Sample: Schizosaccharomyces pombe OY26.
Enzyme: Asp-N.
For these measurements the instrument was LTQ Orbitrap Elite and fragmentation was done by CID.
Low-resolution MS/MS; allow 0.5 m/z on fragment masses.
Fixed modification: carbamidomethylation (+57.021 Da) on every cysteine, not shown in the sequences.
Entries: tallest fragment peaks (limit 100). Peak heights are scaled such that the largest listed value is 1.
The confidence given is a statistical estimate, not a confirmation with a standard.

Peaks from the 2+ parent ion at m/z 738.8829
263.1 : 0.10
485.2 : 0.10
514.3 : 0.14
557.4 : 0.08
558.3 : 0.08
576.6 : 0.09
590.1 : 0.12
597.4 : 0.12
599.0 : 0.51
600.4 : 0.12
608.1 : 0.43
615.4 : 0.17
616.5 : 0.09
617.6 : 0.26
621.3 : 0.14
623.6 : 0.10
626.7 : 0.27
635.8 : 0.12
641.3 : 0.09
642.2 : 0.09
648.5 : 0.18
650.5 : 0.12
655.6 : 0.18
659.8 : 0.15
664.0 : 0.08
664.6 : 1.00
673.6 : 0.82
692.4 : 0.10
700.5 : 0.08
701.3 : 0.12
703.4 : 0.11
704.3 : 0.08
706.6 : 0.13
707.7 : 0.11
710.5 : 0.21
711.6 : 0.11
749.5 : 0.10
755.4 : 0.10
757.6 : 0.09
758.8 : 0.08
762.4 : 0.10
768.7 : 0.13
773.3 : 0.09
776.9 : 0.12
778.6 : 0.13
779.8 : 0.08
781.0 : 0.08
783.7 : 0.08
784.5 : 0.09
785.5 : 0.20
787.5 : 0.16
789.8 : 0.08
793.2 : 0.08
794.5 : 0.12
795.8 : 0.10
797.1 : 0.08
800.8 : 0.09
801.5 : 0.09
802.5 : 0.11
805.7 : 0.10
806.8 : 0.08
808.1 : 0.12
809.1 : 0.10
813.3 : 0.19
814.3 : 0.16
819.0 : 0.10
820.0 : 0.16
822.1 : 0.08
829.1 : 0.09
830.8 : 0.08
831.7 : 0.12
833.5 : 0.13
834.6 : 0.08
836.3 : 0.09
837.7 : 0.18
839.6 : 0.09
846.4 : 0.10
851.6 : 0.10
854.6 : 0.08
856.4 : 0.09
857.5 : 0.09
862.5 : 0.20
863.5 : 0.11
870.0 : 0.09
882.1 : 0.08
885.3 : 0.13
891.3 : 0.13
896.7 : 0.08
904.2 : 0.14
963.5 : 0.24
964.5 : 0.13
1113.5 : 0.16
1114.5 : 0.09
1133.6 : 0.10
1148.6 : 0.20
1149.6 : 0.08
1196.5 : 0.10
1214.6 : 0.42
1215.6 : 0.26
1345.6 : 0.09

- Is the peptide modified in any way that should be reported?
  No, there is none to report.

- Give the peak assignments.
  263.1: y2 +MI, 621.3: y5 +KET, 749.5: y6 +Q, 862.5: y7 +L, 963.5: y8 +T, 1133.6: y10 +GL, 514.3: b5, 615.4: b6 +T, 856.4: b8 +LQ, 1113.5: b10 +KE, 557.4: b10^2+, 1214.6: b11 +T, 608.1: b11^2+, 1345.6: b12 +M, 673.6: b12^2+, 710.5: b7-H2O, 599.0: b11-H2O^2+, 664.6: b12-H2O^2+, 616.5: b6 iso1, 711.6: b7-H2O iso1, 863.5: y7 iso1, 964.5: y8 iso1, 1114.5: b10 iso1, 1215.6: b11 iso1

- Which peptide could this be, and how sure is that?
  1. DDIGLTLQKETMI - 99%

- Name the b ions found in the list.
  b5, b6, b8, b10, b11 and b12.